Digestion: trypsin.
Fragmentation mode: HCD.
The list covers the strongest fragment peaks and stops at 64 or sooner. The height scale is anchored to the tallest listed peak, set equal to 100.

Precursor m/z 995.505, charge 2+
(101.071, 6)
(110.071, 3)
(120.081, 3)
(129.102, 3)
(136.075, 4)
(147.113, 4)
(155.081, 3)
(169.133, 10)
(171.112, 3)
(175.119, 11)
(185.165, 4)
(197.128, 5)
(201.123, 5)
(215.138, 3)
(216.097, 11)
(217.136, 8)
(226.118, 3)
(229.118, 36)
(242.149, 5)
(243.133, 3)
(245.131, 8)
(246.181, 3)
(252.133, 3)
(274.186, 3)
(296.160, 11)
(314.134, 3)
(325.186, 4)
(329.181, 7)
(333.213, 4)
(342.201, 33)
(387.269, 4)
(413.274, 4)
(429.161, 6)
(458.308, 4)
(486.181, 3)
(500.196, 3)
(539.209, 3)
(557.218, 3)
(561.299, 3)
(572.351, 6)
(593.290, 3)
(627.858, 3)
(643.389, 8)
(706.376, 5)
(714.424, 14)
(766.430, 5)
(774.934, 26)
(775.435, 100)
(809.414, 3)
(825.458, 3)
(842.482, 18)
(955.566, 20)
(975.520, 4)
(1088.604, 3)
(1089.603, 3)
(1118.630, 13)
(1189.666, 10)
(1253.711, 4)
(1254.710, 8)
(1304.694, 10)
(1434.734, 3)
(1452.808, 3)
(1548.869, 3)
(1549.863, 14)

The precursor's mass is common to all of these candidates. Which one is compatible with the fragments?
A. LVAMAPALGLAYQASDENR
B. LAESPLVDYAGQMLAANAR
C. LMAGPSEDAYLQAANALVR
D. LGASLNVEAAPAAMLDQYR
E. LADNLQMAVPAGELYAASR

The peptide is LMAGPSEDAYLQAANALVR (C). Matching the b and y ions to the spectrum gives 1 for A, 1 for B, 14 for C, 4 for D and 2 for E.

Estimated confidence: 0.99
Annotation: 101.071: Q immonium, 136.075: Y immonium, 175.119: y1, 217.136: a2, 226.118: internal AGP, 245.131: b2, 274.186: y2, 314.134: internal PSE, 387.269: y3, 429.161: internal PSED, 458.308: y4, 500.196: internal PSEDA, 572.351: y5, 643.389: y6, 714.424: y7, 809.414: y15²⁺, 825.458: y8-NH3, 842.482: y8, 955.566: y9, 1118.630: y10, 1189.666: y11, 1304.694: y12